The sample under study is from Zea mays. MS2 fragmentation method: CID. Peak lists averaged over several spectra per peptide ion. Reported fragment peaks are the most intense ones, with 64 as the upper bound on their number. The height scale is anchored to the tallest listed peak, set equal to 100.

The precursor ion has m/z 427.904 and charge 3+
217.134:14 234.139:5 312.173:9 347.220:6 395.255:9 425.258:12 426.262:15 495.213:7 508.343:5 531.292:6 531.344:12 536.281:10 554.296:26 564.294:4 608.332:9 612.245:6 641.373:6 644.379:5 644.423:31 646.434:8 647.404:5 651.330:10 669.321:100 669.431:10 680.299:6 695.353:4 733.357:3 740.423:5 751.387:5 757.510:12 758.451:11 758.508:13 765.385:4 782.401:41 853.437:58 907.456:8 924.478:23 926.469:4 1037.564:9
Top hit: MLLAAIDELHR [99%]
PTMs: none
Chemical formula: C56H96N16O16S
Explained intensity: 60%
Bonds covered: 8 of 10
Residues whose order the peaks leave open: M1-L2, H10-R11
Explained peaks:
mz,ion
312.173,y2
425.258,y3
554.296,y4
669.321,y5
782.401,y6
853.437,y7
924.478,y8
1037.564,y9
536.281,y4-18
765.385,y6-17
907.456,y8-17
217.134,a2
495.213,int(DELH)